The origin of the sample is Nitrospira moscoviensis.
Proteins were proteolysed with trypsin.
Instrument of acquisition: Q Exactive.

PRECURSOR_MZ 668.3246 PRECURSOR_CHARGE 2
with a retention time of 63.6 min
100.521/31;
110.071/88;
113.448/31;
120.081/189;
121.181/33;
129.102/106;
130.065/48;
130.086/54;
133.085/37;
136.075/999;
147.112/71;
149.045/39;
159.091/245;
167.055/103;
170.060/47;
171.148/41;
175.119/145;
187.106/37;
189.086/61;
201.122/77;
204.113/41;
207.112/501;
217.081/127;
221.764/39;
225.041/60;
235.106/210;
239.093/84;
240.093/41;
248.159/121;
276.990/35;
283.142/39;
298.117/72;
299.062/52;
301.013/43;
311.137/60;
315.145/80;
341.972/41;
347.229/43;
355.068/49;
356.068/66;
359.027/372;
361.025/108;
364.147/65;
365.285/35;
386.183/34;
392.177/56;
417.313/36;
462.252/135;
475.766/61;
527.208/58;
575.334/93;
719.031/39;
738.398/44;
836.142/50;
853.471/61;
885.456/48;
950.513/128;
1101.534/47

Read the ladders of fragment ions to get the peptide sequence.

Precursor neutral mass is 1334.635 Da (m/z 668.3246, charge state 2+).

From a start of water plus a proton (19.018), the y ions read from the C-terminal end:
y1 147.112: +128.094 = K
y2 248.159: +101.047 = T
y3 347.229: +99.070 = V
y4 462.252: +115.023 = D
y5 575.334: +113.082 = L/I
y6 738.398: +163.064 = Y
y7 885.456: +147.058 = F
y9 1101.534: +216.078 = tentatively D + T, or E + S, order unknown
Gap between the last y ion and the whole peptide (MH+): 234.11 = tentatively A + Y, or F + S, or H + P, order unknown

Putting the steps together: {234.11}{216.078}FYLDVTK. This is not a full sequence. L = Leu or Ile.

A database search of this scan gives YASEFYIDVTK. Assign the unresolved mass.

234.11: YA, 234.100 by calculation
216.078: SE, 216.075 by calculation
Peptide mass: 1334.639 Da (calculated).

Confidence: 0.99
Peak labels:
m/z 136.08: imm. Y
m/z 207.11: a(2)
m/z 235.11: b(2)
m/z 120.08: imm. F
m/z 462.25: y(4)
m/z 217.08: int(SE)
m/z 248.16: y(2)
m/z 129.10: y(1)-H2O
m/z 575.33: y(5)
m/z 201.12: int(VT)
m/z 147.11: y(1)
m/z 364.15: int(SEF)
m/z 189.09: int(SE-CO)
m/z 311.14: int(FY)
m/z 527.21: int(SEFY)
m/z 392.18: int(YID)
m/z 130.09: y(1)-NH3
m/z 885.46: y(7)
m/z 1101.53: y(9)
m/z 738.40: y(6)
m/z 347.23: y(3)
m/z 283.14: int(FY-CO)